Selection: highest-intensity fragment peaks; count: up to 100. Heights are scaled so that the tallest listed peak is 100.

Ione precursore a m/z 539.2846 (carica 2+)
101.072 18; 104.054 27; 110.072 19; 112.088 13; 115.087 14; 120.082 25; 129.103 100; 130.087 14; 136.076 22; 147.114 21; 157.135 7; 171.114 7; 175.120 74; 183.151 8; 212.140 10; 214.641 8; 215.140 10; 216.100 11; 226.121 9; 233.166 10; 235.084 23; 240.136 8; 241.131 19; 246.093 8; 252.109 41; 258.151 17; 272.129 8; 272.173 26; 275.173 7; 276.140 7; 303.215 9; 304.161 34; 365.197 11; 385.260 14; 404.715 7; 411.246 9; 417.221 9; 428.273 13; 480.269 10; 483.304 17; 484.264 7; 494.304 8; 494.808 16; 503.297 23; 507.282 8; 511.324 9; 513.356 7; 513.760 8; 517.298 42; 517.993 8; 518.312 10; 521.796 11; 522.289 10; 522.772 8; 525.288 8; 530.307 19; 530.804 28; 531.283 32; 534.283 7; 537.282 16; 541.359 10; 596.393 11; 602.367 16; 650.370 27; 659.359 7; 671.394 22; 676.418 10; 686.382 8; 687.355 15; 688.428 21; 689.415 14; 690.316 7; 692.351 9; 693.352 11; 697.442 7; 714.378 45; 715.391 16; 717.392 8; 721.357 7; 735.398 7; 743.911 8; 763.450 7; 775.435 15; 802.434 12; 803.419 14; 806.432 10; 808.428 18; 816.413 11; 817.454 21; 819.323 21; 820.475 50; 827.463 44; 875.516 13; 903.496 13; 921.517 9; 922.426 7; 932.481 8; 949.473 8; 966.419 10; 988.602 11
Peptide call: KM(ox)MPWLQK (90%)
Modifications: oxidation on M2
Molecular formula: C49H80N12O11S2
Calculated mass: 1076.5511 Da
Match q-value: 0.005
Observed mass: 1076.555 Da
Stretches of unproven order: P4-W5
What each peak is: 147.114 is y1, 275.173 is y2, 671.394 is y5, 802.434 is y6, 949.473 is y7, 276.140 is b2, 690.316 is b5, 129.103 is y1-H2O, 130.087 is y1-NH3, 212.140 is b2-CH4SO, 101.072 is imm Q, 104.054 is imm M

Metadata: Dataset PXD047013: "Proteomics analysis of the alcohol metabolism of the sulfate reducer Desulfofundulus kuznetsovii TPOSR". Taxon: Desulfofundulus sp. TPOSR. The enzyme used for digestion was trypsin. Measured on Orbitrap Exploris 480 (HCD).